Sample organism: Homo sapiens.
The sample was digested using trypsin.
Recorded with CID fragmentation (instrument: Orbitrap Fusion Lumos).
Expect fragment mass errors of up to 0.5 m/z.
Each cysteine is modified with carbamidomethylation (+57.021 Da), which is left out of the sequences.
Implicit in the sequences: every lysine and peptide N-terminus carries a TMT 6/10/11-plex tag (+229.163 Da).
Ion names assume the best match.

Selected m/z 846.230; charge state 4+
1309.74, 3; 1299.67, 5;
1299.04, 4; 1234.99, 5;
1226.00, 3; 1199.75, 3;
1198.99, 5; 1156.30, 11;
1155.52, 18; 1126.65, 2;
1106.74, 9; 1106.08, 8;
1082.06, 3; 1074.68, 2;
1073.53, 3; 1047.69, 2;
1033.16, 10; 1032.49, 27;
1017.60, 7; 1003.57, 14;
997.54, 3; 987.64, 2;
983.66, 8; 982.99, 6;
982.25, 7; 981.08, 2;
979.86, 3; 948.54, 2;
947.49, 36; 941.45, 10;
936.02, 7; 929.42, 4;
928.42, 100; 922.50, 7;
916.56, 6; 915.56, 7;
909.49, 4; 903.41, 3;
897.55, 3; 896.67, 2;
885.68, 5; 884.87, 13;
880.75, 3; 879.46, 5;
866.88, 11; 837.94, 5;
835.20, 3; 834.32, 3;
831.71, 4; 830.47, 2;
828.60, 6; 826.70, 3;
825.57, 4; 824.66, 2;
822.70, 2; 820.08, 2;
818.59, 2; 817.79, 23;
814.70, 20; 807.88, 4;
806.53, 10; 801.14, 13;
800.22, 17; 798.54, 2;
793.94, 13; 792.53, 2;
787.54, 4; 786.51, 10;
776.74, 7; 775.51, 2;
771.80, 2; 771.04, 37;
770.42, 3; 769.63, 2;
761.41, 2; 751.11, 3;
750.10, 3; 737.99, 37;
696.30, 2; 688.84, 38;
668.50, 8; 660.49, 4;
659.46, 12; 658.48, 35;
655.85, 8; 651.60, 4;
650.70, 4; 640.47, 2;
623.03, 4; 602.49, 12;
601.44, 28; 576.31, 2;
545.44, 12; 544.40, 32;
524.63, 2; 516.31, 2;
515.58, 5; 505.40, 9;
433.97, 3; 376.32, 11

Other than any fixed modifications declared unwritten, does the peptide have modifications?
The answer is no.

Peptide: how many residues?
Length: 29 residues.

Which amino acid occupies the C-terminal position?
K, lysine.

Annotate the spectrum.
376.32 [y(1)], 544.40 [y(3)], 601.44 [y(4)], 658.48 [y(5)], 786.51 [y(6)], 915.56 [y(7)], 1073.53 [y(9)], 1047.69 [b(8)], 884.87 [b(15)²⁺], 1106.08 [b(19)²⁺], 1155.52 [b(20)²⁺], 640.47 [y(5)-H2O], 897.55 [y(7)-H2O], 1126.65 [b(9)-H2O], 1032.49 [b(18)²⁺ or y(19)-H2O²⁺], 545.44 [y(3) isotope], 602.49 [y(4) isotope], 659.46 [y(5) isotope], 787.54 [y(6) isotope], 1074.68 [y(9) isotope]

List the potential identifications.
AALALQSYPRPTTPAPVVFVSAEQGGPAK
Conf.: 99%

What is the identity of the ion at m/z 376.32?
For m/z 376.32, the assignment is y(1): the last residue (K), charge 1+.